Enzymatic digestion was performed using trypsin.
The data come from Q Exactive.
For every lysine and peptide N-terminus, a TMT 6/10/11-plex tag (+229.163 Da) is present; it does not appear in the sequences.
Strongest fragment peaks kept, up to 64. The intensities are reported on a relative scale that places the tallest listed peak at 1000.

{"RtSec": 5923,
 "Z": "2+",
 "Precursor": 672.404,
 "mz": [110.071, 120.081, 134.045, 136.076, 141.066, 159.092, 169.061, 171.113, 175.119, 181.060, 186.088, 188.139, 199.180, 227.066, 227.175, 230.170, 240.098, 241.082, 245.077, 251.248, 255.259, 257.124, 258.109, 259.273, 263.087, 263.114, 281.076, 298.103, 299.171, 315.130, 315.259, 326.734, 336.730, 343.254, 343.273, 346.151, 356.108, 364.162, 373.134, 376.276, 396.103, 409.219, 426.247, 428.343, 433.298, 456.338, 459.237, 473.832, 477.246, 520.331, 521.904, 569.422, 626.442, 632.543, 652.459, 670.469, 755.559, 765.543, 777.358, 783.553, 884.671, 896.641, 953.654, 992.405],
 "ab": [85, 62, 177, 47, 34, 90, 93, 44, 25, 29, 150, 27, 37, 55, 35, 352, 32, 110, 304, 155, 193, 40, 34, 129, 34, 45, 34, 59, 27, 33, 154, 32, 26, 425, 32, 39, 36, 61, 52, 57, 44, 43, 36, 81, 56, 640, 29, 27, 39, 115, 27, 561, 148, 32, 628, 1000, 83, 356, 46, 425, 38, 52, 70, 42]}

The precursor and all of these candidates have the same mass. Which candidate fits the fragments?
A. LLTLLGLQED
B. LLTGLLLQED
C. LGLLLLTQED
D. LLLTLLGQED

D: LLLTLLGQED. Number of matched b and y ions: 7 for A, 5 for B, 5 for C and 9 for D.

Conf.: confident, 99%
Explained peaks: 134.05 is y1, 171.11 is LG internal, 186.09 is GQ internal, 199.18 is LL-CO internal, 227.18 is LL internal, 230.17 is intact tag, 240.10 is QE-H2O internal, 245.08 is y2-H2O, 258.11 is QE internal, 263.09 is y2, 299.17 is LGQ internal, 315.13 is GQE internal, 315.26 is a1, 343.25 is b1, 373.13 is y3-H2O, 428.34 is a2, 456.34 is b2, 569.42 is b3, 652.46 is b4-H2O, 670.47 is b4, 755.56 is a5, 765.54 is b5-H2O, 783.55 is b5, 896.64 is b6, 953.65 is b7